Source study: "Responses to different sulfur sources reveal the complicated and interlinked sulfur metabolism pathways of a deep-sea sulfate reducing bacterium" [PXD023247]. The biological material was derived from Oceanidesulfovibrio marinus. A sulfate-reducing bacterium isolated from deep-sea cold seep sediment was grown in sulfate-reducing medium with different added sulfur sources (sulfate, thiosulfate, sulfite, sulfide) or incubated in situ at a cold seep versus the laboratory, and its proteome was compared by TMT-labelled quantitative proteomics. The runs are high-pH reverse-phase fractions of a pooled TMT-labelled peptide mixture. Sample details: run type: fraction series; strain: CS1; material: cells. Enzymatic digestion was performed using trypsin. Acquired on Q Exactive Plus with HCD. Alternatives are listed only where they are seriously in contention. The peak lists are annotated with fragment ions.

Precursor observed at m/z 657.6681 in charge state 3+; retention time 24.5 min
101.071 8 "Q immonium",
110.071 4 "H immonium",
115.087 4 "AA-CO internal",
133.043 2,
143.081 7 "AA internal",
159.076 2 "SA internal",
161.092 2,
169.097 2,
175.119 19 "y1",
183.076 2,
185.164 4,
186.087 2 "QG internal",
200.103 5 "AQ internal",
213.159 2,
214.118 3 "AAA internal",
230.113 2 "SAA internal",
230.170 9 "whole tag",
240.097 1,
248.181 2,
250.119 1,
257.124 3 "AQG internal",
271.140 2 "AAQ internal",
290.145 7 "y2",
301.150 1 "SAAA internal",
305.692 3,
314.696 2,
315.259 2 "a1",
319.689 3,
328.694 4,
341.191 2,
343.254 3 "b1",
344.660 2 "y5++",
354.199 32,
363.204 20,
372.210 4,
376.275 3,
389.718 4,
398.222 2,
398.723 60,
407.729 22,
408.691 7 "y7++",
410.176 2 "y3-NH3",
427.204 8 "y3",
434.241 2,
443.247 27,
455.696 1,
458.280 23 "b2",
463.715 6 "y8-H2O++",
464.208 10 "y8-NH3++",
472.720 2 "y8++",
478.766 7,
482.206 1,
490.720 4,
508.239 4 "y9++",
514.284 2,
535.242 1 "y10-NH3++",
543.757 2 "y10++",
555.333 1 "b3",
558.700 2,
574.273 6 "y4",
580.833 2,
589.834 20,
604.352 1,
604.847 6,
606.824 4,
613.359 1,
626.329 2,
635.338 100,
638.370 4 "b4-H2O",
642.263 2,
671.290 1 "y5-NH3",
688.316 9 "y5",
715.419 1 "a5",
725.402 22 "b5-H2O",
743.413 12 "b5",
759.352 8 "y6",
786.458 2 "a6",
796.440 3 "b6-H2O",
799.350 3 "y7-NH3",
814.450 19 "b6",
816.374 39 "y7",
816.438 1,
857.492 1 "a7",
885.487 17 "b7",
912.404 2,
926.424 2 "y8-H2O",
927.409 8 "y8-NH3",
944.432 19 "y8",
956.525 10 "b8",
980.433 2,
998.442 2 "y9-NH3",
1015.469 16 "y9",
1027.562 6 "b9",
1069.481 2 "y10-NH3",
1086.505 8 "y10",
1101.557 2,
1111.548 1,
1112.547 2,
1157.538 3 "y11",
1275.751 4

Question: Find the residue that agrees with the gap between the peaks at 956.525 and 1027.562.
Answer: Gap 71.037: alanine (A), residue mass 71.037.

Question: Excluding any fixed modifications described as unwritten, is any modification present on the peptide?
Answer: Affirmative: a TMT 6/10/11-plex tag on the N-terminus.

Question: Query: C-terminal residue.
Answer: R, that is, arginine.

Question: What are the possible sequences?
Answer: [+229.1629]-IDPTSAAAAQGANFHDR
Match probability: 99%

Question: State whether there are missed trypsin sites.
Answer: Zero.